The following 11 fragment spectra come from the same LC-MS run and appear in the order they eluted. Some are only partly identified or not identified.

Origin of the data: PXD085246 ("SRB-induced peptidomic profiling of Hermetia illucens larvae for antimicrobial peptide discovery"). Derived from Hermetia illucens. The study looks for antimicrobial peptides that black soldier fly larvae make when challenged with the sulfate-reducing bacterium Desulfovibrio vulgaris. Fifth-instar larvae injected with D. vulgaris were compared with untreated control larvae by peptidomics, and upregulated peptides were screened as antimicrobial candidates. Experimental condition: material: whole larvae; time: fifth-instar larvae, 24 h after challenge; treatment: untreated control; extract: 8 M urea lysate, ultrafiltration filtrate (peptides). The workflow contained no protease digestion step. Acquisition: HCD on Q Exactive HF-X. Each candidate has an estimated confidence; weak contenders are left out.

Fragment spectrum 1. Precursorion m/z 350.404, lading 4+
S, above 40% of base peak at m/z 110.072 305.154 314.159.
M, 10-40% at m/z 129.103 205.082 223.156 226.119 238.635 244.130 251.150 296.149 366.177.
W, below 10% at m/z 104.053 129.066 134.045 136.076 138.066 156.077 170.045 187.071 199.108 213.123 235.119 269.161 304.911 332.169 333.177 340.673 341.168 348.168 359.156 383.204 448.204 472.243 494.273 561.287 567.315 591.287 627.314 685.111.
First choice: unknown

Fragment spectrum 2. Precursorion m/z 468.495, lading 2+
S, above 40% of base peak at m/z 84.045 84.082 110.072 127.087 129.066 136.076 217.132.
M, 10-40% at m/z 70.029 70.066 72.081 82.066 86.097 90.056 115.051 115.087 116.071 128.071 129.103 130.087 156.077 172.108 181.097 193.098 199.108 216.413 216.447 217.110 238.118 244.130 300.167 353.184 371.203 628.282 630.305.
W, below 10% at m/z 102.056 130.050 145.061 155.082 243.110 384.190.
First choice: unassigned

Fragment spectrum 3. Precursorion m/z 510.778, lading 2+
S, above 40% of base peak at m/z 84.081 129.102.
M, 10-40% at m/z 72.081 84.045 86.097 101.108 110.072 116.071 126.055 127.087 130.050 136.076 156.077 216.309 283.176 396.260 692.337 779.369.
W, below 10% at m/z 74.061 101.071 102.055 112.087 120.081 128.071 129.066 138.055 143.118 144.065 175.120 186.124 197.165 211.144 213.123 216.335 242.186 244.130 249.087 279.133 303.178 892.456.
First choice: KLSPYEQR (confidence 95%)
Fragment matches: {"84.081": "K-17 immonium", "779.369": "y6", "86.097": "L/I immonium", "692.337": "y5", "84.045": "E-18 immonium", "136.076": "Y immonium", "101.108": "a1", "892.456": "y7", "175.120": "y1", "303.178": "y2", "112.087": "R-17 immonium", "102.055": "E immonium", "101.071": "Q immonium", "242.186": "b2"}

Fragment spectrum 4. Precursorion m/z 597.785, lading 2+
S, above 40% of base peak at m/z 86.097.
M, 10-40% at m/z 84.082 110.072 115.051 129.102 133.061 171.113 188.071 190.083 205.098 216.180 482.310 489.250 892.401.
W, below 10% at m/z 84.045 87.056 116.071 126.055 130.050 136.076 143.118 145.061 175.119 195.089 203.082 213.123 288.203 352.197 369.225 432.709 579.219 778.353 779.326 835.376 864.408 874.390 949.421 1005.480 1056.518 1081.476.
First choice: IGGGGGGHGGAGGIGGG (confidence 90%)
Fragment matches: {"86.097": "L/I immonium", "115.051": "y2-18", "110.072": "H immonium", "892.401": "b13", "190.083": "y3", "133.061": "y2", "171.113": "b2", "195.089": "int. GH", "1081.476": "y16", "1005.480": "b14", "778.353": "b11", "864.408": "a13", "835.376": "b12", "143.118": "a2", "874.390": "b13-18"}

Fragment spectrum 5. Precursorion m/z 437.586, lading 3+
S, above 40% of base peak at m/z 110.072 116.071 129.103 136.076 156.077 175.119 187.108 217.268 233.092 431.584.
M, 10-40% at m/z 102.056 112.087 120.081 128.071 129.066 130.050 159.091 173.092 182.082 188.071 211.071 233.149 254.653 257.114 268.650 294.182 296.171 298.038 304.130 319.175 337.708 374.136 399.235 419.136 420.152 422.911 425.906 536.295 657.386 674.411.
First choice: REIHTPVFRR (confidence 80%) / something else (confidence 20%)
Fragment matches: {"110.072": "H immonium", "175.119": "y1", "431.584": "precursor-18^3+", "337.708": "y5^2+", "268.650": "b4^2+", "120.081": "F immonium", "536.295": "b4", "112.087": "R-17 immonium", "399.235": "b3", "674.411": "y5", "657.386": "y5-17", "319.175": "b5^2+", "102.056": "E immonium"}

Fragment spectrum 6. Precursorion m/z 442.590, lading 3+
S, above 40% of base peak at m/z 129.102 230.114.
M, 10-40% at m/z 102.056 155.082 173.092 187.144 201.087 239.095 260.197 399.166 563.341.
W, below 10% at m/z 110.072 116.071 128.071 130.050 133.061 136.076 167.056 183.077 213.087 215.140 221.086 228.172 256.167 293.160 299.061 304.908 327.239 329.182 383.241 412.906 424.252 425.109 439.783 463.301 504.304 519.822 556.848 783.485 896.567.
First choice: AEAEKRGIKLPN (confidence 90%)
Fragment matches: {"230.114": "y2", "173.092": "a2", "102.056": "E immonium", "201.087": "b2", "563.341": "y10^2+", "213.087": "y2-17", "329.182": "int. AEK", "463.301": "y8^2+", "133.061": "y1", "183.077": "b2-18"}

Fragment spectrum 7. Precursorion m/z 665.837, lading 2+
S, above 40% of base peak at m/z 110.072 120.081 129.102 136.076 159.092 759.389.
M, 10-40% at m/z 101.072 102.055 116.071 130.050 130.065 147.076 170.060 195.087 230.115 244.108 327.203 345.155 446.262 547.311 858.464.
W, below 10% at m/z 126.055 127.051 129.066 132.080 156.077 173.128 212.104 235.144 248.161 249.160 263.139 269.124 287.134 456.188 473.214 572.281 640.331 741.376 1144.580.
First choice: WGTQVPDTPTKT (confidence 99%)
Fragment matches: {"759.389": "y7", "159.092": "W immonium", "446.262": "y4", "327.203": "int. PTK", "547.311": "y5", "101.072": "Q immonium", "858.464": "y8", "102.055": "y1-18", "244.108": "b2", "345.155": "b3", "640.331": "int. PDTPTK", "248.161": "y2", "1144.580": "y11", "456.188": "b4-17", "473.214": "b4", "572.281": "b5", "287.134": "int. GTQ", "269.124": "int. GTQ-18", "741.376": "y7-18"}

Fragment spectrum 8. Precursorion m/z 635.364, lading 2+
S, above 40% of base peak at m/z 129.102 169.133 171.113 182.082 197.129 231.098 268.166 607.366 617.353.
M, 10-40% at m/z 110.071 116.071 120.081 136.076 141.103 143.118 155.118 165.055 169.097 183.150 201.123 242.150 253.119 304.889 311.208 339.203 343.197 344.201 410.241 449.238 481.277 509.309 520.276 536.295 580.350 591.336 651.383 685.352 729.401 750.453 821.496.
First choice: VAAPAVAAVAPVAY (confidence 99%)
Fragment matches: {"268.166": "int. PAV", "182.082": "y1", "171.113": "b2", "580.350": "b7", "136.076": "Y immonium", "339.203": "b4", "509.309": "b6", "651.383": "b8", "253.119": "y2", "410.241": "b5", "143.118": "a2", "449.238": "y4", "311.208": "a4", "750.453": "b9", "520.276": "y5", "242.150": "b3", "821.496": "b10"}

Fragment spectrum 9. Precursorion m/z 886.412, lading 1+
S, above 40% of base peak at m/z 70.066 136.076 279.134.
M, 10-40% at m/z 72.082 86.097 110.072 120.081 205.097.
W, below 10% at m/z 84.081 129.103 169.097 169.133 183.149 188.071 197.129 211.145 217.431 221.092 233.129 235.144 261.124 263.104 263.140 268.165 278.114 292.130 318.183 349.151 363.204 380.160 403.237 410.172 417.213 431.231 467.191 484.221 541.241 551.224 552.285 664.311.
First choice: SGFGYGLW (confidence 90%)
Fragment matches: {"136.076": "Y immonium", "86.097": "L/I immonium", "120.081": "F immonium", "205.097": "y1", "278.114": "int. GYG", "551.224": "b6-18", "349.151": "b4", "318.183": "y2", "292.130": "b3", "664.311": "b7-18"}

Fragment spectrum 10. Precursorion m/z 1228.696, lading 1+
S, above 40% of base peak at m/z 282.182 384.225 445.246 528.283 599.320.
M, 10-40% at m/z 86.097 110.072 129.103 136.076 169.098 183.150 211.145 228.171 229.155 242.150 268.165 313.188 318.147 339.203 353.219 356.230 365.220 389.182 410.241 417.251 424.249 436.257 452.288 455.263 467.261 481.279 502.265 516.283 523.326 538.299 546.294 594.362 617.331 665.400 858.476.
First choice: GLAAAPLAYTAPL (confidence 95%)
Fragment matches: {"282.182": "y3-18", "445.246": "int. PLAY", "384.225": "b5", "211.145": "y2-18", "617.331": "y6-18", "313.188": "b4", "594.362": "b7", "229.155": "y2", "356.230": "a5", "86.097": "L/I immonium", "353.219": "int. AAPL", "665.400": "b8", "546.294": "int. PLAYT", "242.150": "b3", "136.076": "Y immonium", "481.279": "b6"}

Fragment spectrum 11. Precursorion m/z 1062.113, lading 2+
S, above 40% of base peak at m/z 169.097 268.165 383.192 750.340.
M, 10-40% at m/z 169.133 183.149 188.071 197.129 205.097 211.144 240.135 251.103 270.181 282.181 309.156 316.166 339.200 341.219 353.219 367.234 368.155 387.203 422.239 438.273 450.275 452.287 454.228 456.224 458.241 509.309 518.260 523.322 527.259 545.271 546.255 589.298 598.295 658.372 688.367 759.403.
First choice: not identified